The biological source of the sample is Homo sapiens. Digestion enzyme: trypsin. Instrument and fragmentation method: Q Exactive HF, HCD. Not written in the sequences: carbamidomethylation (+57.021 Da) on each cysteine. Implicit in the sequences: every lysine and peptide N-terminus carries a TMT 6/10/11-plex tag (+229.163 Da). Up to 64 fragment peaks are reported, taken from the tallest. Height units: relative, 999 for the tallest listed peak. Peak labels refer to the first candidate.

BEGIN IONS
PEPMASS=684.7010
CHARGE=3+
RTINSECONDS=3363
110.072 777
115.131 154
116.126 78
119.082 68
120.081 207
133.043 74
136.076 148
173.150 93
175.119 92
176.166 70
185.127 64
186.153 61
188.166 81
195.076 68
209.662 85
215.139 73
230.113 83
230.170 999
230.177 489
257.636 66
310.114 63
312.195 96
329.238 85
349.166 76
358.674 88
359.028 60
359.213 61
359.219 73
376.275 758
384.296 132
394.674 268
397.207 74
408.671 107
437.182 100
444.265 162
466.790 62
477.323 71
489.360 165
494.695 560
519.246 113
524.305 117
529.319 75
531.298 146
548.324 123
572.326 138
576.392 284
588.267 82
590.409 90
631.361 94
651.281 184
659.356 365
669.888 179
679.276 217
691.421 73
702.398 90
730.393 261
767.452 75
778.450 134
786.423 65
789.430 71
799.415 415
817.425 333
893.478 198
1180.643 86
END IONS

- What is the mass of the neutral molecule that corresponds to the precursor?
  Taking the proton mass 1.00728 off the m/z and then multiplying by 3 gives 2051.081 Da.

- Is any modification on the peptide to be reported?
  No, there is none to report.

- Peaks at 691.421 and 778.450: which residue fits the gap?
  A residue mass of 87.032, that of serine (S), matches the observed gap of 87.029.

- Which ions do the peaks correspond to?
  - y1, 376.28
- y2, 489.36
- y3, 576.39
- y4, 691.42
- y5, 778.45
- y6, 893.48
- b1, 329.24
- b2, 444.27
- b3, 531.30
- b4, 659.36
- b5, 730.39
- b6, 817.43
- b6-H2O, 799.42
- a4, 631.36
- a5, 702.40
- a6, 789.43
- whole tag, 230.17

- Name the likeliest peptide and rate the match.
  1) VDSQASITQDSDSIK [confident, 99%]